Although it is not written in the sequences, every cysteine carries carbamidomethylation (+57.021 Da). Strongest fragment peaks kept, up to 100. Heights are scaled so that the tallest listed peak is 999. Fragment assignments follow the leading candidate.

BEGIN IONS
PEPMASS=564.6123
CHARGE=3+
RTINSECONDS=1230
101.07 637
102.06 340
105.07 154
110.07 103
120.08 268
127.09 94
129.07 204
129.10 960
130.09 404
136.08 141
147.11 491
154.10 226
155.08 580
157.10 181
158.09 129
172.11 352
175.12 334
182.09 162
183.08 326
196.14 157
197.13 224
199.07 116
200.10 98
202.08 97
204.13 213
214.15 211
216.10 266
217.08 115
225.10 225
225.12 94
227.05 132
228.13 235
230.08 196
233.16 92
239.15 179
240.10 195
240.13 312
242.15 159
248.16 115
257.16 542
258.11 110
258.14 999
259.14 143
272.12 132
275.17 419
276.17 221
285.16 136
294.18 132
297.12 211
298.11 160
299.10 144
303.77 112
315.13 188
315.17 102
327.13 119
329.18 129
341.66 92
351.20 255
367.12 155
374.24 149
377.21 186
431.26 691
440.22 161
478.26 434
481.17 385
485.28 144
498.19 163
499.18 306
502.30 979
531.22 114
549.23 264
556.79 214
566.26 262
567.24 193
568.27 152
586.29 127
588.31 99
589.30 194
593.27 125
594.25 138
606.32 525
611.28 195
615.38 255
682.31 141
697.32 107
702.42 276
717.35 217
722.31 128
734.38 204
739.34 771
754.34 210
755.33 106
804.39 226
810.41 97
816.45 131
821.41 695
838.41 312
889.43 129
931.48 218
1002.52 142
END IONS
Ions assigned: {"821.41": "y7", "101.07": "a1", "606.32": "y5", "478.26": "y4", "102.06": "E immonium", "175.12": "y1", "804.39": "y7-NH3", "276.17": "y2", "717.35": "y6-NH3", "214.15": "a2", "297.12": "internal-QEG-H2O", "754.34": "b7-H2O", "734.38": "y6", "589.30": "y5-NH3", "315.13": "internal-QEG", "377.21": "y3", "440.22": "b4-H2O", "242.15": "b2", "568.27": "b5-H2O", "259.14": "y2-NH3", "329.18": "b3", "158.09": "y1-NH3", "586.29": "b5", "697.32": "b6-H2O", "755.33": "b7-NH3", "315.17": "internal-VSQ", "588.31": "y5-H2O", "225.12": "b2-NH3"}
Possible peptides: {"QLSEQEGVSQQTTTR": "99%"}
Mods: none | Calculated monoisotopic mass: 1690.8122 Da | Error: +1.7 ppm | Backbone bonds with an ion: 10 of 14 | Protein's organism: Drosophila melanogaster

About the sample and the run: The sample material stems from Drosophila melanogaster. Sample conditions: extract: affinity pull-down. The protease used was trypsin. Precursors were fragmented using HCD; instrument: Q Exactive.